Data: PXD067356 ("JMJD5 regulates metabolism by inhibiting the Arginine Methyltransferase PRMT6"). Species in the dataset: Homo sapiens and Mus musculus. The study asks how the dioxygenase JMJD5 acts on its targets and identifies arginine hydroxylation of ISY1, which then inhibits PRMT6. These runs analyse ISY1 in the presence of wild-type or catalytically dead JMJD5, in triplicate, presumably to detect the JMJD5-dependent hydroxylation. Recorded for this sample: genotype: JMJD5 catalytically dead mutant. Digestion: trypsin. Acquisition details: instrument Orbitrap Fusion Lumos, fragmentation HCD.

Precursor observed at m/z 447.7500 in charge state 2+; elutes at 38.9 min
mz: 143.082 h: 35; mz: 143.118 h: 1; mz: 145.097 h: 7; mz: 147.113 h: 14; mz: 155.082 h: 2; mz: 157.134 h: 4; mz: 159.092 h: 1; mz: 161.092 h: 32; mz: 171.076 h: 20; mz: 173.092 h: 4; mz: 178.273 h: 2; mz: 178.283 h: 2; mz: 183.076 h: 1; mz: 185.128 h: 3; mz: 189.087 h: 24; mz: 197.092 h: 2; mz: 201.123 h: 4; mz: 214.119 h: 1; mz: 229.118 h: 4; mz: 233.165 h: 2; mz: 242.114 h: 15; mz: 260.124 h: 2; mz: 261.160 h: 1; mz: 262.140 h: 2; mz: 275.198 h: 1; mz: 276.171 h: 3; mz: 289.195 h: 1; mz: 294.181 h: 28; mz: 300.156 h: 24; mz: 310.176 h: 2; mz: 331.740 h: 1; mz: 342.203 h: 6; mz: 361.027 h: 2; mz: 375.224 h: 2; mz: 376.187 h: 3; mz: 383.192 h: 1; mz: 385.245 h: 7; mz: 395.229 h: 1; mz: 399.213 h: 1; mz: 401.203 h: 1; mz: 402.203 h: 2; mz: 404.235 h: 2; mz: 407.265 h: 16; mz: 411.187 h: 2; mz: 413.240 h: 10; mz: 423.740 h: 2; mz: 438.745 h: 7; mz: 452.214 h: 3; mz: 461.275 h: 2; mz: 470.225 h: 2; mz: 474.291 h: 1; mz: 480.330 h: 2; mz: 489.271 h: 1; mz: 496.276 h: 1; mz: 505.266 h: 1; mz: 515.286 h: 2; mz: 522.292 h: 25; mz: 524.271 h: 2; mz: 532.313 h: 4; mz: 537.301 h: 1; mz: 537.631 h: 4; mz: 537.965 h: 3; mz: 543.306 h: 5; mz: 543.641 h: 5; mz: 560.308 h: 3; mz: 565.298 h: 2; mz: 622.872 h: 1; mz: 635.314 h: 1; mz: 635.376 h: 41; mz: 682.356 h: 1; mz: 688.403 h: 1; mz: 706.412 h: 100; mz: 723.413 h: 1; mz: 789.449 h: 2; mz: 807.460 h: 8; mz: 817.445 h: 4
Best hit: STALDLFK
Conf.: confident
PTMs: none
Share of listed intensity explained: 78%
Cleavages seen: 7 of 7
Observed mass: 893.485 Da
Order taken from the database: none
Identified fragments:
y1	147.113
y2	294.181
y3	407.265
y4	522.292
y5	635.376
y6	706.412
y7	807.460
y7²⁺	404.235
b2	189.087
b3	260.124
y2-H2O	276.171
y4-NH3	505.266
y6-H2O	688.403
y7-H2O	789.449
y7-H2O²⁺	395.229
b2-H2O	171.076
b3-H2O	242.114
b5-H2O	470.225
a2	161.092
precursor-H2O²⁺	438.745
int. TA-CO	145.097
int. TA-H2O	155.082
int. AL-CO	157.134
int. TA	173.092
int. AL	185.128
int. LD-CO	201.123
int. LD	229.118
int. LF-CO	233.165
int. LF	261.160
int. ALD	300.156
int. LDL	342.203
int. DLF	376.187
int. TALD	401.203
int. ALDL	413.240
int. LDLF	489.271